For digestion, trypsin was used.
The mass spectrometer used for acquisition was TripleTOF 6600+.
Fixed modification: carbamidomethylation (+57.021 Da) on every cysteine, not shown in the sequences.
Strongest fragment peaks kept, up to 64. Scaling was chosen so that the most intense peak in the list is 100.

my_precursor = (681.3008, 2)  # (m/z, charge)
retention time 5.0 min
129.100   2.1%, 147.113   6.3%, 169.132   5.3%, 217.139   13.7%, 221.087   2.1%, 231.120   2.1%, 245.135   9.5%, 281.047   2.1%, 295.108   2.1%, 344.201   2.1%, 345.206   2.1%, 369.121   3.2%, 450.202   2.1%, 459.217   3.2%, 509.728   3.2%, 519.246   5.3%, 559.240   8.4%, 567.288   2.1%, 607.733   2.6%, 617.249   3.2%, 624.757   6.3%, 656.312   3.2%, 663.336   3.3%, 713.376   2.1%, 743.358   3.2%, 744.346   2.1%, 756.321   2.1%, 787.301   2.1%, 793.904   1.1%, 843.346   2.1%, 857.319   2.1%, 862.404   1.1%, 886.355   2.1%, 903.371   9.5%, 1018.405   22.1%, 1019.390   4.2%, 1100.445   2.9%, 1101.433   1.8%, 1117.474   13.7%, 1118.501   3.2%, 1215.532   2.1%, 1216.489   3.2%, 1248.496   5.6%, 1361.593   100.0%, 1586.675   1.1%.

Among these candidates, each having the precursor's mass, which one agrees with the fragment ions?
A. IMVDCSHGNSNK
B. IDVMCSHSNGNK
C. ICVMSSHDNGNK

Answer: A
Matched b and y ions: 13 for A, 8 for B and 4 for C.

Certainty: good
Other contenders: LMVDCSHGNSNK (speculative)
Annotation, assuming the first: 147.113 = y1 +K | 519.246 = y5 | 656.312 = y6 +H | 903.371 = y8 +CS | 1018.405 = y9 +D | 1117.474 = y10 +V | 559.240 = y10++ | 1248.496 = y11 +M | 624.757 = y11++ | 245.135 = b2 +IM | 344.201 = b3 +V | 843.346 = b7 | 1101.433 = b10 +GNS | 886.355 = y8-NH3 | 1100.445 = y10-NH3 | 217.139 = a2 | 1361.593 = prec